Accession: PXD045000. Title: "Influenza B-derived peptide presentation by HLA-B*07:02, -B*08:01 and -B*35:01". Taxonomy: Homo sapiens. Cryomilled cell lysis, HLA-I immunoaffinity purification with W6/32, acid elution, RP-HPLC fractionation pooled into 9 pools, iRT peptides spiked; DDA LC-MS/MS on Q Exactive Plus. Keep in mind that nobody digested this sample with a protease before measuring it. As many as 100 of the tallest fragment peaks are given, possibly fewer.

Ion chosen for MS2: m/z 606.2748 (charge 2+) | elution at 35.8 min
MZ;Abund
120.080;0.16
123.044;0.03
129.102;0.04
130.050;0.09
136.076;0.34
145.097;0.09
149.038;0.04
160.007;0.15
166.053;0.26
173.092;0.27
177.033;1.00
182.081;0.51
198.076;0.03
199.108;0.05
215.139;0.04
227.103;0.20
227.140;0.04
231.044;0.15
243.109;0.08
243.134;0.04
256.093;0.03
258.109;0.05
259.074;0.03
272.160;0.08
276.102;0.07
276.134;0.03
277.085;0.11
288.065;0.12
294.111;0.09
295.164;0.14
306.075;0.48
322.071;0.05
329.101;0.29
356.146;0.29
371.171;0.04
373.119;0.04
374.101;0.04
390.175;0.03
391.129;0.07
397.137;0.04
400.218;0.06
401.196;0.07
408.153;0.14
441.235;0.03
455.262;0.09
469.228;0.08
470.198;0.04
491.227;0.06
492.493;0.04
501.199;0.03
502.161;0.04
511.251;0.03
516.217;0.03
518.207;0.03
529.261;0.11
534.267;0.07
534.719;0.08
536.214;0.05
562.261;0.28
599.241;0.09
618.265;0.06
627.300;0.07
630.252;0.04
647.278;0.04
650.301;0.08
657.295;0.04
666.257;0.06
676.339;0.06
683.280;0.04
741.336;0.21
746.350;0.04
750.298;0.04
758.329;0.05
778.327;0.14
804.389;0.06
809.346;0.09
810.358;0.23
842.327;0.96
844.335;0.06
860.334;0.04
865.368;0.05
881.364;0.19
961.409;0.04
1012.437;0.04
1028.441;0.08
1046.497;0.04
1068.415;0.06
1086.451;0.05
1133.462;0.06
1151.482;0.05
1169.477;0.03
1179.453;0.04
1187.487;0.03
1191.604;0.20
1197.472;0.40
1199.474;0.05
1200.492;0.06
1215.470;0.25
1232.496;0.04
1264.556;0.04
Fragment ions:
166.053	y1
294.111	y2
408.153	y3
536.214	y4
683.280	y5
173.092	b2
272.160	b3
400.218	b4
529.261	b5
804.389	b7
1046.497	b9
276.102	y2-H2O
277.085	y2-NH3
391.129	y3-NH3
666.257	y5-NH3
511.251	b5-H2O
145.097	a2
120.080	F immonium
Candidate: TAVQEFQNQM(ox), 99%
Modified residues: oxidation on M10
Theoretical neutral mass: 1210.5288 Da
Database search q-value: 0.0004
Neutral mass: 1210.535 Da
Order taken from the database: T1-A2